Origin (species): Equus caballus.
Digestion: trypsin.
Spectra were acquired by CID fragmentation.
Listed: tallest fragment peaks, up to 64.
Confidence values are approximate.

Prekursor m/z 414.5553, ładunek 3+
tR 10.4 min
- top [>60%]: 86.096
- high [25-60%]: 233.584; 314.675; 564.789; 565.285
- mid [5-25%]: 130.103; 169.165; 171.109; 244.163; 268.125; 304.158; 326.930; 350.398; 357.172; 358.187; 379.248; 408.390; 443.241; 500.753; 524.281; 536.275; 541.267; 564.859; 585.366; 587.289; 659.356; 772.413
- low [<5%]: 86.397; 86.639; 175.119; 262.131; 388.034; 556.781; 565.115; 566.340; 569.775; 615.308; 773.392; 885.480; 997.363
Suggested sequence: LGADIGKGPEER
Est. probability: 99%
Molecular formula: C52H88N16O19
Monoisotopic mass: 1240.6412 Da
Source protein: ADP/ATP translocase (SLC25A31, F7DPW3)
Position in protein: 157-168
Species: Equus caballus
Peak identities:
| m/z | ion |
|---|---|
| 86.096 | imm. L/I |
| 565.285 | y_11^2 13C |
| 564.789 | y_11^2 |
| 443.241 | y_8^2 |
| 358.187 | y_6^2 |
| 500.753 | y_9^2 |
| 536.275 | y_10^2 |
| 357.172 | b_4 |
| 304.158 | y_2 |
| 587.289 | y_5 |
| 175.119 | y_1 |
| 885.480 | y_8 |